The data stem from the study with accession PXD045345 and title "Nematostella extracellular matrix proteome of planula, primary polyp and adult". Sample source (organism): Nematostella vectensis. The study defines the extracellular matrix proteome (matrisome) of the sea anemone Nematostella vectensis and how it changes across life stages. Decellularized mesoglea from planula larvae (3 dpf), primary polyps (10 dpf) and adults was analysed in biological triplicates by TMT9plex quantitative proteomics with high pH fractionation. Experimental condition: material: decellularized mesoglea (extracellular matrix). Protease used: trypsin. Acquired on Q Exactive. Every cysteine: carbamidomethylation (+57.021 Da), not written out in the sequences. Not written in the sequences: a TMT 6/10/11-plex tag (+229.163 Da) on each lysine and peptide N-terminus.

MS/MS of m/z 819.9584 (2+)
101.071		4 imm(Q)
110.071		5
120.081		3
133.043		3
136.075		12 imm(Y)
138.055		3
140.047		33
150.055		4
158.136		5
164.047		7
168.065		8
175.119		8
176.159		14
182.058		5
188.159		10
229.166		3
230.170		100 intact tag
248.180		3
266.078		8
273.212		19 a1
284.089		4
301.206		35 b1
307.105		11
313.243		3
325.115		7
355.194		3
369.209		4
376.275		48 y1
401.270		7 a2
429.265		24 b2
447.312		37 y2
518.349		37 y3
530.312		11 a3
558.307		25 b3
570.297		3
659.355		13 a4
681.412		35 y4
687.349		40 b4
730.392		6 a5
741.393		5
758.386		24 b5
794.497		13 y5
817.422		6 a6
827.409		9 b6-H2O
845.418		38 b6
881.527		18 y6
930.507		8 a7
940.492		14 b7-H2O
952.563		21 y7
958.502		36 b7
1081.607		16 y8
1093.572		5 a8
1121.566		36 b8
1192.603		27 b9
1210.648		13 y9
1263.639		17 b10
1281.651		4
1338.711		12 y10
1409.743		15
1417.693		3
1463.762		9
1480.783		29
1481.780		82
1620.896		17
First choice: AQEEASLYAAK
Chance of being right: 0.99
PTMs: only the fixed ones
Formula: C67[13C]8H121N15[15N]2O23
Monoisotopic mass: 1637.9030 Da
Explained intensity: 71%
Neutral mass: 1637.902 Da
Stretches of unproven order: none